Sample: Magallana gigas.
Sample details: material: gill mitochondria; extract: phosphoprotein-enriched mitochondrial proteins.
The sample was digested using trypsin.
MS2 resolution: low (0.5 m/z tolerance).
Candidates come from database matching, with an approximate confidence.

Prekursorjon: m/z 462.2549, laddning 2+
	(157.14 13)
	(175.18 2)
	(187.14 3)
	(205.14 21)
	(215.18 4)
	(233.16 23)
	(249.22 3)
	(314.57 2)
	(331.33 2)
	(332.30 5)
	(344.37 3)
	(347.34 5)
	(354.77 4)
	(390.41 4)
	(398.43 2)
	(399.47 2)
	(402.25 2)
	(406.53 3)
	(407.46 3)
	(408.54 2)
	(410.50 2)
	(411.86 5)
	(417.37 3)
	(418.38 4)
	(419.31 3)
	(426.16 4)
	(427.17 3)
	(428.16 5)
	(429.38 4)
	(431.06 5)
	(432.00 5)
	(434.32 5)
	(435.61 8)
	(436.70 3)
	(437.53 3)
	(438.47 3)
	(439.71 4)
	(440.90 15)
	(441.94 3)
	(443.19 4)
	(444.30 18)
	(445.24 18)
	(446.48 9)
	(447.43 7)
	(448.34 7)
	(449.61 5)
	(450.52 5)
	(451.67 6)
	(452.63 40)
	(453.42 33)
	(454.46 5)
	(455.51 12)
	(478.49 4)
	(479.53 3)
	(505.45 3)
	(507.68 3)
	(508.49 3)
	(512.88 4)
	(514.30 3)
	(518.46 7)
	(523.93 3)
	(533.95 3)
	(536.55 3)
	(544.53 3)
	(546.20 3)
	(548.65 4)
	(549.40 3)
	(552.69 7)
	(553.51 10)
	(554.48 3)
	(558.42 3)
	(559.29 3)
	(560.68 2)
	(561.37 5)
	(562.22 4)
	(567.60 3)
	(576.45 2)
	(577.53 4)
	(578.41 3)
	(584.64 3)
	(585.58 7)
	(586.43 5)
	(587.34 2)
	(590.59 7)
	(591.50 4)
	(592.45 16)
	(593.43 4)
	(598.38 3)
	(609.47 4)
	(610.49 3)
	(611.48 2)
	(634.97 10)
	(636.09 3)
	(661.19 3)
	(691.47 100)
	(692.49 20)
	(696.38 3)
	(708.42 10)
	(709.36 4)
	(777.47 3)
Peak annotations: 407.46 = y3 | 592.45 = y5 | 691.47 = y6 | 233.16 = b2 | 332.30 = b3 | 777.47 = b7 | 215.18 = b2-H2O | 205.14 = a2 | 593.43 = y5 iso1 | 692.49 = y6 iso1
First choice: TMVNAFLK - confident, 98%
PTMs: none
Explained intensity: 29%
Backbone bonds with an ion: 4 of 7
Residues the ladder does not order: T1-M2, N4-A5, F6-L7